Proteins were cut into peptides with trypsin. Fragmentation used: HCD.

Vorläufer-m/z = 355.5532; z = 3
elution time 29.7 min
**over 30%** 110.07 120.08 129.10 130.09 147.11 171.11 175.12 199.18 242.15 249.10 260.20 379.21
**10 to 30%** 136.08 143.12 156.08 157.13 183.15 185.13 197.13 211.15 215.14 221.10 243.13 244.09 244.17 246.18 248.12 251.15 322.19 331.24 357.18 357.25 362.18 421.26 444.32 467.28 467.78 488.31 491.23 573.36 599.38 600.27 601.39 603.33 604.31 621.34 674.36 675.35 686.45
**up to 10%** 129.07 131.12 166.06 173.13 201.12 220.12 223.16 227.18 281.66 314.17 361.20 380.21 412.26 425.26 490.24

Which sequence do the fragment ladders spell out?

Given a precursor m/z of 355.5532 and a charge of 3+, the neutral mass equals 1063.638 Da.

y ladder (C-terminus first), start = water + proton (19.018):
y1 147.11: +128.09 = K
y2 260.20: +113.09 = L/I
y3 331.24: +71.04 = A
y4 444.32: +113.08 = L/I
y5 573.36: +129.04 = E
y6 686.45: +113.09 = L/I
The gap from the last y ion to the whole peptide (MH+) is 378.20, which corresponds to a gap of unknown composition

b series, read from the N-terminus, starting from a proton (1.007):
b2 242.15: +241.14 = a gap that could be L/I + Q
b3 379.21: +137.06 = H
b5 621.34: +242.13 = a gap that could be E + L/I, or K + N

These steps get as far as <gap 241.14>HLELALK, leaving the gaps open. Read L as L or I.

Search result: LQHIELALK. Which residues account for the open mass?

241.14: LQ, 241.143 by calculation
Calculated mass 1063.639 Da; observed 1063.638 Da.

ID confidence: high
What each peak is: 110.07: imm. H, 129.10: y1-H2O, 130.09: y1-NH3, 147.11: y1, 242.15: b2, 260.20: y2, 314.17: internal ELA, 331.24: y3, 361.20: b3-H2O, 362.18: b3-NH3, 379.21: b3, 412.26: y7²⁺, 444.32: y4, 467.28: y8-H2O²⁺, 467.78: y8-NH3²⁺, 573.36: y5, 603.33: b5-H2O, 604.31: b5-NH3, 621.34: b5, 686.45: y6